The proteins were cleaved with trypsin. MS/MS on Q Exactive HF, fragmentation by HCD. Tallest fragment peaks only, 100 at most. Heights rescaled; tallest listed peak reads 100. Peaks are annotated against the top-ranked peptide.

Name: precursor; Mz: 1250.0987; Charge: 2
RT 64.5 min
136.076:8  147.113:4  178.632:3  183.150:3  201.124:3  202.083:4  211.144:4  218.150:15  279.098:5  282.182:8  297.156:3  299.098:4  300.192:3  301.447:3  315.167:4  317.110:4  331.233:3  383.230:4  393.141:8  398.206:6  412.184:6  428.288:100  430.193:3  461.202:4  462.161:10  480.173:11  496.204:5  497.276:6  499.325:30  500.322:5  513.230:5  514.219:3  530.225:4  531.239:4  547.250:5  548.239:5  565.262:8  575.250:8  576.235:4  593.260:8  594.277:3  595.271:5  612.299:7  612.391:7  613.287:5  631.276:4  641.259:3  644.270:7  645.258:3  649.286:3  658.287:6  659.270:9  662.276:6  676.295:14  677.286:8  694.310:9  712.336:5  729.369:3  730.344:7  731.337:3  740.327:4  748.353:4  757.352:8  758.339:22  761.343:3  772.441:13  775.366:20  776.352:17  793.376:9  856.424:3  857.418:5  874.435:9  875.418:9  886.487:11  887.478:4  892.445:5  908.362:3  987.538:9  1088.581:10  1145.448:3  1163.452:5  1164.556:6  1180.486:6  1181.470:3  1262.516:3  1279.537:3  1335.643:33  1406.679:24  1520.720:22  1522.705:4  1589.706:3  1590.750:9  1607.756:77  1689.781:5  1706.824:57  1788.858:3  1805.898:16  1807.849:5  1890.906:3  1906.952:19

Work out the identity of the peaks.
| m/z | ion |
|---|---|
| 136.08 | Imm-Y |
| 147.11 | y1 |
| 183.15 | PL-CO internal |
| 201.12 | y2-NH3 |
| 202.08 | NS internal |
| 211.14 | PL internal |
| 218.15 | y2 |
| 279.10 | b2 |
| 282.18 | LAP internal |
| 297.16 | NSL-H2O internal |
| 299.10 | DNS-H2O internal |
| 300.19 | TVV internal |
| 315.17 | NSL internal |
| 317.11 | DNS internal |
| 331.23 | y3 |
| 393.14 | b3 |
| 428.29 | y4 |
| 430.19 | DNSL internal |
| 462.16 | b4-H2O |
| 480.17 | b4 |
| 499.33 | y5 |
| 565.26 | a5 |
| 575.25 | b5-H2O |
| 576.24 | b5-NH3 |
| 593.26 | b5 |
| 676.30 | b6-H2O |
| 677.29 | b6-NH3 |
| 694.31 | b6 |
| 772.44 | y7 |
| 775.37 | b7-H2O |
| 776.35 | b7-NH3 |
| 793.38 | b7 |
| 874.44 | b8-H2O |
| 875.42 | b8-NH3 |
| 886.49 | y8 |
| 892.45 | b8 |
| 987.54 | y9 |
| 1088.58 | y10 |
| 1164.56 | b11 |
| 1335.64 | y12 |
| 1406.68 | y13 |
| 1520.72 | y14 |
| 1607.76 | y15 |
| 1689.78 | y16-NH3 |
| 1706.82 | y16 |
| 1788.86 | y17-NH3 |
| 1805.90 | y17 |
| 1906.95 | y18 |

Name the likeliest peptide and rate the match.
YDNSLTVVSNASC[Carbamidomethyl]TTNC[Carbamidomethyl]LAPLAK, probability 0.99

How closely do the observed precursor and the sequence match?
Expected m/z 1250.0963; deviation +1.9 ppm.

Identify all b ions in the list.
b2, b3, b4, b5, b6, b7, b8 and b11.